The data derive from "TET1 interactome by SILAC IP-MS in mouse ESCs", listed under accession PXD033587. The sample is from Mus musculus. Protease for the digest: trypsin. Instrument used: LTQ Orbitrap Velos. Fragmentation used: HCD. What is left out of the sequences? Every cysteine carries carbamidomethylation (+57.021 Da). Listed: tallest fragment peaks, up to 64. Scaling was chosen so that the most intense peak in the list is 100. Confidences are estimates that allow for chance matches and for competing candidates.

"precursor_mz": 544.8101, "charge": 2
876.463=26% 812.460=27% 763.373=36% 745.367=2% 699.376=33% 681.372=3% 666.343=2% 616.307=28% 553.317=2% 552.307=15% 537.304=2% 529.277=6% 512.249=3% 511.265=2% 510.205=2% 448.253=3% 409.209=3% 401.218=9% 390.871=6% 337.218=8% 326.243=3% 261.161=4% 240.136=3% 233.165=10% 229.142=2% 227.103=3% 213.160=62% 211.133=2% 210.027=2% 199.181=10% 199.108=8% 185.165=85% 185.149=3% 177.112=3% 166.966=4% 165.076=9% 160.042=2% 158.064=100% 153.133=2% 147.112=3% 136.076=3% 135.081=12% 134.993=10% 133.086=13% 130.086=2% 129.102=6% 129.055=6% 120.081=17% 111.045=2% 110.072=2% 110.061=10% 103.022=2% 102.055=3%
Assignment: VLIFSQM(ox)TK(+6)
Conf.: 0.99
PTMs: oxidation on M7 and a heavy SILAC label on K9; Elemental formula: C43[13C]6H83N11O14S; Mass error: +1.2 ppm; Matched intensity: 61%; Cleavages seen: 6 of 8; Stretches of unproven order: V1-L2, M7-T8
What each peak is:
120.081 F immonium
153.133 y1
185.165 a2
213.160 b2
233.165 int(IF-CO)
261.161 int(IF)
326.243 b3
337.218 y3-CH4SO
401.218 y3
510.205 int(FSQM(ox))
511.265 y4-H2O
512.249 y4-NH3
529.277 y4
552.307 y5-CH4SO
616.307 y5
699.376 y6-CH4SO
745.367 y6-H2O
763.373 y6
812.460 y7-CH4SO
876.463 y7